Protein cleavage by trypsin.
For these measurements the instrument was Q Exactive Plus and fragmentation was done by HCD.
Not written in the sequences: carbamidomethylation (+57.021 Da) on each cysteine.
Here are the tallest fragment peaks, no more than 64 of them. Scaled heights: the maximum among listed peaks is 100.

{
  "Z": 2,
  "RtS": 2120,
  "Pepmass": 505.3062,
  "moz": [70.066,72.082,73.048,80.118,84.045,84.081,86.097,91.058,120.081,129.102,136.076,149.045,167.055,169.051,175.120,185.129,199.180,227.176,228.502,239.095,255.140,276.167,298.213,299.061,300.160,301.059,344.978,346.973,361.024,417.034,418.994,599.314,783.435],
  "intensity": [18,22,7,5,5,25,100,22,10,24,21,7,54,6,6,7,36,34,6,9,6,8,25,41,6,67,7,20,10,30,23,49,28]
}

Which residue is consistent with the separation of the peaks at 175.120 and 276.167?
A gap of 101.047 fits threonine (T), residue mass 101.048.

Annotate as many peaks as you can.
imm. P = 70.07; imm. E-H2O = 84.05; imm. L/I = 86.10; y1 = 175.12; LA internal = 185.13; a2 = 199.18; b2 = 227.18; y2 = 276.17; b3 = 298.21; y5^2 = 300.16; y5 = 599.31; y7 = 783.44

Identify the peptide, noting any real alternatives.
* ILALPPETR [high, 99%]

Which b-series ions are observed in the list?
b2 and b3.

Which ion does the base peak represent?
m/z 86.097 is assigned as imm. L/I, that is, the immonium ion of leucine or isoleucine.

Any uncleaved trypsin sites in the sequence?
None.